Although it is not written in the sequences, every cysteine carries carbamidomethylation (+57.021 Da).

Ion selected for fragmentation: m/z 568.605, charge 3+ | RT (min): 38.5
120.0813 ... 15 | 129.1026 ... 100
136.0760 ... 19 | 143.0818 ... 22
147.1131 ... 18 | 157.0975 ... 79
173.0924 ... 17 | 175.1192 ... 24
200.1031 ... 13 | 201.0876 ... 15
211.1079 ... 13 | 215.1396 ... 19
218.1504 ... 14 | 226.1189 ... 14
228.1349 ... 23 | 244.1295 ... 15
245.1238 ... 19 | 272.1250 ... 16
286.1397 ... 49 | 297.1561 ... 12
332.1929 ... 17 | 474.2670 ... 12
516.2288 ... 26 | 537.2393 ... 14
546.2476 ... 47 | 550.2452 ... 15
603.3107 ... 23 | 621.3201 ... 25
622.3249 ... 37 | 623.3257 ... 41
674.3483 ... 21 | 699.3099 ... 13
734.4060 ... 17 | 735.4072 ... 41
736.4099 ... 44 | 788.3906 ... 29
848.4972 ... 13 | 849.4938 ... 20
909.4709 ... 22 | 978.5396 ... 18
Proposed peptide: AATAAEAMAQNAEQQAK
Estimated confidence: 99%
Calculated mass: 1702.7944 Da
Taxon: Paracoccus denitrificans
Neutral mass: 1702.793 Da
Ions assigned:
m/z 129.1026: y1-18
m/z 143.0818: b2
m/z 147.1131: y1
m/z 218.1504: y2
m/z 226.1189: b3-18
m/z 244.1295: b3
m/z 297.1561: b4-18
m/z 474.2670: y4
m/z 603.3107: y5
m/z 674.3483: y6
m/z 699.3099: b8-18
m/z 788.3906: y7

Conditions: Taxonomy: Paracoccus denitrificans PD1222. Protease: trypsin. The instrument was Q Exactive.